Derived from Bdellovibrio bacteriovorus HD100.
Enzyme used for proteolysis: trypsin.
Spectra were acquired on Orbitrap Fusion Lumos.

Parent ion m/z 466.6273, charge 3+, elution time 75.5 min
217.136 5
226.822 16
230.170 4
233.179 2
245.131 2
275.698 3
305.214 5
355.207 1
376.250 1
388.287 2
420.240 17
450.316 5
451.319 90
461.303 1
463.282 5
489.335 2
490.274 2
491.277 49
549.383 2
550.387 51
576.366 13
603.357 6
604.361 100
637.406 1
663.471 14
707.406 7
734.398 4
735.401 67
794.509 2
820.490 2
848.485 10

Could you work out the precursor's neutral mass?
1396.860 Da, found by subtracting 1.00728 from the m/z and multiplying the difference by 3.

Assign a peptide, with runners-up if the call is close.
* (tmtpro)-DALMLVK(tmtpro) - 0.99

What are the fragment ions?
{"217.14": "internal LM-CO", "245.13": "internal LM", "275.70": "y2²⁺", "305.21": "whole tag", "420.24": "b1", "451.32": "y1", "463.28": "a2", "491.28": "b2", "550.39": "y2", "576.37": "a3", "604.36": "b3", "663.47": "y3", "707.41": "a4", "735.40": "b4", "794.51": "y4", "820.49": "a5", "848.49": "b5"}

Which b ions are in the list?
b1, b2, b3, b4 and b5.

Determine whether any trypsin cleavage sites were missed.
Zero missed sites.